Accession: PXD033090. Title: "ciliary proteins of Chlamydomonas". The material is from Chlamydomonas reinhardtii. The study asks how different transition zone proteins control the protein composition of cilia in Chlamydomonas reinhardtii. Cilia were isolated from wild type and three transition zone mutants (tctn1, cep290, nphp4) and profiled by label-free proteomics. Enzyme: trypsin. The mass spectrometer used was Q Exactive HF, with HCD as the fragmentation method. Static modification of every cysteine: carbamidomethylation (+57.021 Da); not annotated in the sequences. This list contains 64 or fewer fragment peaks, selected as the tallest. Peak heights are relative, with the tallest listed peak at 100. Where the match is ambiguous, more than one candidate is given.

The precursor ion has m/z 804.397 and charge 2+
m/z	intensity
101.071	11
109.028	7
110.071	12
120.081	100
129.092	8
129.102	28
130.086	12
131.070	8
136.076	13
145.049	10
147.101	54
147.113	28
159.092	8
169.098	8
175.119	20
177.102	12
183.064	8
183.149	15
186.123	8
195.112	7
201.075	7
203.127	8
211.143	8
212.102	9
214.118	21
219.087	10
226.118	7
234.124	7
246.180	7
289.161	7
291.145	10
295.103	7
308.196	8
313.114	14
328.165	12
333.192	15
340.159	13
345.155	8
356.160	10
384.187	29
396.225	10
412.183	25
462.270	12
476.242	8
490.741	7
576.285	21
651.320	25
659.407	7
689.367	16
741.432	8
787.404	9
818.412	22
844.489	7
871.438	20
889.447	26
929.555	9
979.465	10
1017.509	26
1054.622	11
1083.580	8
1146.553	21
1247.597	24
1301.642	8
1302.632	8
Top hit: VGGFTEQAELTWNR - firm
Modifications: none
Chemical formula: C71H106N20O23
Intensity explained: 40%
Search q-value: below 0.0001
Protein match: Fibrocystin-L (CHLRE_07g340450v5, A0A2K3DKH4)
Location: 3673-3686
Organism: Chlamydomonas reinhardtii
Observed mass: 1606.779 Da
Order not shown by the fragments: V1-G3, T11-W12
Explained peaks: immonium Q at 101.071, immonium F at 120.081, a2 at 129.102, immonium W at 159.092, y1 at 175.119, a3 at 186.123, b3 at 214.118, y2 at 289.161, y4 at 576.285, y5 at 689.367, y6 at 818.412, y7-H2O at 871.438, y7 at 889.447, y8 at 1017.509, y9 at 1146.553, y10 at 1247.597